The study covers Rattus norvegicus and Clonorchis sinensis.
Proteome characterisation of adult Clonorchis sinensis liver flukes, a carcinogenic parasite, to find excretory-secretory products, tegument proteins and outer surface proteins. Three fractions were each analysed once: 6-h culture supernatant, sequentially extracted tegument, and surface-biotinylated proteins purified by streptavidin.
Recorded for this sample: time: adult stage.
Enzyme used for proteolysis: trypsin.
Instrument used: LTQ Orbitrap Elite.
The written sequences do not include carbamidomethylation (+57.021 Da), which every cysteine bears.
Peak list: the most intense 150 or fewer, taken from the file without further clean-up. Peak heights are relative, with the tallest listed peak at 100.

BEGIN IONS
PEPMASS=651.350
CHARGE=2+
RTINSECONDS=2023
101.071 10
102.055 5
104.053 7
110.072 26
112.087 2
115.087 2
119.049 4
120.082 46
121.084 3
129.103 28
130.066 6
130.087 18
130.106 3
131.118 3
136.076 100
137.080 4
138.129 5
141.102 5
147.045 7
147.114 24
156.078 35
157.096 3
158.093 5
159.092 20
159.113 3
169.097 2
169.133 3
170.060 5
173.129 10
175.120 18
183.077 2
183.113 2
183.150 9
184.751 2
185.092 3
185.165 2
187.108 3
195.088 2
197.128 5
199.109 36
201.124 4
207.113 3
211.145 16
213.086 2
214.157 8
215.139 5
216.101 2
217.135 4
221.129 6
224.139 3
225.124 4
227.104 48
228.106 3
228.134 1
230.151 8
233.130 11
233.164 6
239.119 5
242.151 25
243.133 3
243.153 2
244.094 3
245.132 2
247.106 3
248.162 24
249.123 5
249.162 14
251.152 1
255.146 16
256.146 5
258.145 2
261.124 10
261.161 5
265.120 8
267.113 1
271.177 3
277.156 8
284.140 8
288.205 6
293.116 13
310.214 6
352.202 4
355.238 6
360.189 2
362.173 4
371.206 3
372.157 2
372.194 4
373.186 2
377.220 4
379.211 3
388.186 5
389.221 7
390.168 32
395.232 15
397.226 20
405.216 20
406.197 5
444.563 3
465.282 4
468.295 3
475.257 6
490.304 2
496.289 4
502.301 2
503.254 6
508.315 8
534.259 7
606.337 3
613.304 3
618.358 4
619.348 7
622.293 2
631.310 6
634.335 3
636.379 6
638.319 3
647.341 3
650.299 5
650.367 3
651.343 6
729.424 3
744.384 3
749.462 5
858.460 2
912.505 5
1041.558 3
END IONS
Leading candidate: YPEYIQLFTK [high]
Mods: none
Molecular formula: C64H92N12O17
Matched intensity: 44%
Bond coverage: 8 of 9
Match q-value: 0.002
From protein: Myoglobin (CSKR_112293, Q8T6J8)
Position in protein: 41-50
Order taken from the database: Y1-P2
Interpreted peaks:
Imm-Q 101.07
Imm-E 102.06
Imm-F 120.08
Imm-F iso1 121.08
y(1)-H2O 129.10
y(1)-NH3 130.09
y(1)-H2O iso1 130.11
Imm-Y 136.08
Imm-Y iso1 137.08
y(1) 147.11
y(2)-H2O 230.15
a(2) 233.13
y(2) 248.16
b(2) 261.12
int IQL 355.24
a(3) 362.17
b(3)-H2O 372.16
y(3)-H2O 377.22
int EYI-H2O 388.19
int QLF 389.22
b(3) 390.17
y(3) 395.23
int YIQ 405.22
int EYI 406.20
y(4)-H2O 490.30
int IQLF 502.30
int PEYI 503.25
y(4) 508.32
int EYIQ 534.26
y(5)-H2O 618.36
y(5)-NH3 619.35
int PEYIQ 631.31
y(5) 636.38
parent++ 651.34
y(6) 749.46
y(8) 1041.56